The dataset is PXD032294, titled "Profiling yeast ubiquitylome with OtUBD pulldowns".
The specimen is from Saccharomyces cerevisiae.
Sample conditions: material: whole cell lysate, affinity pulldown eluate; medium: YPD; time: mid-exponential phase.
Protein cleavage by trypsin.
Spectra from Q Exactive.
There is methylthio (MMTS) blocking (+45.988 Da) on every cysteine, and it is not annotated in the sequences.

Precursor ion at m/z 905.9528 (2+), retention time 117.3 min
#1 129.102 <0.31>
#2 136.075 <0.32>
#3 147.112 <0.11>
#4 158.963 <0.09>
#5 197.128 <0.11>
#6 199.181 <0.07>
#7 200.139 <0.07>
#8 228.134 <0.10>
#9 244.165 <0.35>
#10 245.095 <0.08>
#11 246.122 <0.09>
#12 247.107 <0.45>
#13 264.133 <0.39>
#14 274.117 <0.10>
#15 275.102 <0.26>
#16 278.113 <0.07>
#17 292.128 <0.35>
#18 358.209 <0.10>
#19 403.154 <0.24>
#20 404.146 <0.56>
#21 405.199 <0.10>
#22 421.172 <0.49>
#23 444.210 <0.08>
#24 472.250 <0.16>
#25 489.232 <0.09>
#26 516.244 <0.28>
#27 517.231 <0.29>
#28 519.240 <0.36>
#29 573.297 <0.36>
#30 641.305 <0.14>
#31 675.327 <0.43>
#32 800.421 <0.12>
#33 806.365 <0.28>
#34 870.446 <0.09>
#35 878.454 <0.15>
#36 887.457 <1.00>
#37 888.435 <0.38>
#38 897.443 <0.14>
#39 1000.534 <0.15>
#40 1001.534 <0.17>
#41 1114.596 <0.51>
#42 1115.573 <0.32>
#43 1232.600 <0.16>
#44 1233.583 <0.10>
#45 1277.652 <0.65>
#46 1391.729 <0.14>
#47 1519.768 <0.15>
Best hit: QYELYNLSNLTNNPK (confidence 0.99)
Mods: none | Molecular formula: C80H123N21O27 | Calculated mass: 1809.8897 Da | Precursor error: +0.7 ppm | Matched intensity: 68% | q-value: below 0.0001 | Source protein: Increased sodium tolerance protein 2 (IST2, P38250) | Location: 105-119 | Protein's organism: Saccharomyces cerevisiae | Neutral mass: 1809.891 Da
What each peak is:
- 147.112: y1
- 244.165: y2
- 358.209: y3
- 472.250: y4
- 573.297: y5
- 800.421: y7
- 887.457: y8
- 1000.534: y9
- 1114.596: y10
- 1277.652: y11
- 1519.768: y13
- 292.128: b2
- 421.172: b3
- 129.102: y1-18
- 274.117: b2-18
- 275.102: b2-17
- 403.154: b3-18
- 404.146: b3-17
- 516.244: b4-18
- 517.231: b4-17
- 264.133: a2
- 897.443: p-17^2
- 200.139: NL-28 internal
- 228.134: NL internal
- 278.113: YN internal
- 136.075: Y immonium
- 1001.534: y9 isotope